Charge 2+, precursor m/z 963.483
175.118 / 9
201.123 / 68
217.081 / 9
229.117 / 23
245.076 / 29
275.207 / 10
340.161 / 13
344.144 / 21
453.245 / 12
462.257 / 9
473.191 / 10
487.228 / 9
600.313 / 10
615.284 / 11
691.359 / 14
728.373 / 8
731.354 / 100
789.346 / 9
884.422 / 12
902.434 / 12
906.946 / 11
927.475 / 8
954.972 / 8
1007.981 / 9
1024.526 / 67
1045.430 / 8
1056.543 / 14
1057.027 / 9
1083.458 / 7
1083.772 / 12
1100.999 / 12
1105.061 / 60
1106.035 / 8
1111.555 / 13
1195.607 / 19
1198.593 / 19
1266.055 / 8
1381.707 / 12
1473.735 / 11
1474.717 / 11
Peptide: IPNQFQSSPPVPGDESVK
Probability: 99%
Lower-ranked matches: none
Monoisotopic mass: 1924.9531 Da
Share of listed intensity explained: 52%
Backbone bonds with an ion: 9 of 17
Source protein: Heme-binding protein 1 (Hebp1, G3HB42)
Position in protein: 104-121
Organism: Cricetulus griseus
Precursor neutral mass: 1924.951 Da
Order not fixed by the main ion series: P2-Q4, P10-V11, P12-D14, E15-K18
Matched peaks: y4 (462.257); y7 (731.354); y9 (927.475); y10 (1024.526); y11 (1111.555); y12 (1198.593); y17 2+ (906.946); b4 (453.245); b5 (600.313); b6 (728.373); b8 (902.434); b11 (1195.607); b8-H2O (884.422); parent-NH3 2+ (954.972); internal-ES (217.081); internal-DE (245.076); internal-PNQ (340.161); internal-PNQF (487.228); internal-PNQFQ (615.284)

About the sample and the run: This sample is of Cricetulus griseus origin. The sample: strain: CHO-K1 (monoclonal antibody producing); material: cells; medium: SFM-II; treatment: temperature shift to 31 °C. Proteins were subjected to digestion with trypsin. Spectra were acquired by HCD fragmentation; the instrument was Orbitrap Eclipse.